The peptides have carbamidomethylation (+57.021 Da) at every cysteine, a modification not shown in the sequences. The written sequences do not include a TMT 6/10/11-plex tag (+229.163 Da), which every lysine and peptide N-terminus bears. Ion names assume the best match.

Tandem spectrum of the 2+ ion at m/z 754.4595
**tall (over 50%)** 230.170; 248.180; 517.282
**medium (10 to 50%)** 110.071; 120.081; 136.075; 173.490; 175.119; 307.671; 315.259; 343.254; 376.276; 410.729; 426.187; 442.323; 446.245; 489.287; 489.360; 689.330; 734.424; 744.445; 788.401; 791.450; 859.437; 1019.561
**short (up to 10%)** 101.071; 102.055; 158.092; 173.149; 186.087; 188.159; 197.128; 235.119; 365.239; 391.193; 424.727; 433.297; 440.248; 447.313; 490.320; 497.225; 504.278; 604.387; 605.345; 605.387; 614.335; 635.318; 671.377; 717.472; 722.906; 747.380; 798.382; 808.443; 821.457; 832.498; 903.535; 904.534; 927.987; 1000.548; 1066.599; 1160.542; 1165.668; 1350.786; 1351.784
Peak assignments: 136.075 is imm. Y | 230.170 is tag ion | 315.259 is a(1) | 343.254 is b(1) | 376.276 is y(1) | 442.323 is b(2) | 489.360 is y(2) | 604.387 is y(3) | 605.387 is b(3) | 717.472 is y(4) | 791.450 is b(5) | 832.498 is y(5) | 903.535 is y(6) | 904.534 is b(6) | 1019.561 is b(7) | 1066.599 is y(7) | 1165.668 is y(8)
Rank 1: IVYADIDLK (high, 99%)
Explained intensity: 38% | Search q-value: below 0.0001

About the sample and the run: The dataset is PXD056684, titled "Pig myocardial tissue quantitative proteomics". Organism(s): Sus scrofa domesticus. Sample details: strain: Large White; material: myocardial tissue. Digested with trypsin. Spectra were recorded on Orbitrap Fusion using HCD fragmentation.